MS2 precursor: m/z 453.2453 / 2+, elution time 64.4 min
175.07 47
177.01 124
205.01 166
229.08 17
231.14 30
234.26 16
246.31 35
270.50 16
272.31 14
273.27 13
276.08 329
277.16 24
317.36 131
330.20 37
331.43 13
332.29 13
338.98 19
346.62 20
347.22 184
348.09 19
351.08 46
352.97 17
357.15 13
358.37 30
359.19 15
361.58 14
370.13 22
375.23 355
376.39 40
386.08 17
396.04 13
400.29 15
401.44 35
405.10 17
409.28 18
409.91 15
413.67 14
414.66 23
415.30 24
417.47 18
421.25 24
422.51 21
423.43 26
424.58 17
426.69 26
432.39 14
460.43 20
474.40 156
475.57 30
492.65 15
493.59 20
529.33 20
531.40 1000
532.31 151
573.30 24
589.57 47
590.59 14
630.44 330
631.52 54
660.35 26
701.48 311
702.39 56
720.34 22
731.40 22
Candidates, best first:
#1 GFAVVDAAR (confidence 99%)
Modifications: none | Calculated mass: 904.4767 Da | Intensity explained: 81% | Order not fixed by the main ion series: G1-F2
Peaks accounted for:
- y1+, 175.07
- a2+, 177.01
- b2+, 205.01
- y2+, 246.31
- b3+, 276.08
- y3+, 317.36
- a4+, 347.22
- b4+, 375.23
- b4+ isotope, 376.39
- y4-NH3+, 415.30
- b5+, 474.40
- b5+ isotope, 475.57
- y5+, 531.40
- y5+ isotope, 532.31
- b6+, 589.57
- b6+ isotope, 590.59
- y6+, 630.44
- y6+ isotope, 631.52
- b7+, 660.35
- y7+, 701.48
- y7+ isotope, 702.39
- b8+, 731.40

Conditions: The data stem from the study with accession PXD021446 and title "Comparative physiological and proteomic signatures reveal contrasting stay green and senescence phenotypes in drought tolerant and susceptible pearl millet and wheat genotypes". The study covers Triticum aestivum and [Pennisetum] glaucum subsp. monodii. Comparative physiological and proteomic study of drought stress responses in drought-tolerant and susceptible genotypes of pearl millet (843-22B, ICTP8203) and wheat (White Fife, TRI 5630). Roots, leaves and seeds were collected from well-watered control and drought-stressed plants with four biological replicates per condition to define stay-green and senescence proteome signatures. Sample conditions: extract: total protein, SDS-PAGE pre-fractionated, in-gel tryptic digest. The sample was digested using trypsin. MS/MS on LTQ Orbitrap Elite, fragmentation by CID. The fragment scans are low resolution (about ±0.5 m/z).